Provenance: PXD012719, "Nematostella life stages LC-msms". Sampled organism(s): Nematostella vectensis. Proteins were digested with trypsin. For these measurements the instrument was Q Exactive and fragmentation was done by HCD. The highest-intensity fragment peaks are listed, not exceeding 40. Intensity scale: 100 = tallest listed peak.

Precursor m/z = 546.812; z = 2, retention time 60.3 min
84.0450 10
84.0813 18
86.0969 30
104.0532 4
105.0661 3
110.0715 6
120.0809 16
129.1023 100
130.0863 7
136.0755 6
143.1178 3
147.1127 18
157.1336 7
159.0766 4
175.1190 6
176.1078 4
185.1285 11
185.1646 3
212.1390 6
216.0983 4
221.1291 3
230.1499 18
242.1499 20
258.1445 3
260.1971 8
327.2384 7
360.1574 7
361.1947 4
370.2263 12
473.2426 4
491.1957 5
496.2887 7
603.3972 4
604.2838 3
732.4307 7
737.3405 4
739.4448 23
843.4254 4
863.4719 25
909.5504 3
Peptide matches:
#1 TKMEVMILK | 99%
Molecular formula: C48H89N11O13S2
Calculated mass: 1091.6083 Da
Cleavages seen: 6 of 8
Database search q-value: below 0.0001
Source protein: coproporphyrinogen oxidase (NEMVEDRAFT_v1g229388, A7S4S5)
Position in protein: 20-28
Protein's organism: Nematostella vectensis
Observed mass: 1091.609 Da
Order not fixed by the main ion series: V5-I7
What each peak is: imm. E-H2O 84.0450; imm. K-NH3 84.0813; imm. L/I 86.0969; imm. M 104.0532; y1-H2O 129.1023; y1-NH3 130.0863; y1 147.1127; b2-H2O 212.1390; b2 230.1499; y2 260.1971; int. MEV 360.1574; b3 361.1947; int. EVMI 473.2426; int. MEVM 491.1957; y8^2 496.2887; y5 603.3972; y6 732.4307; y7 863.4719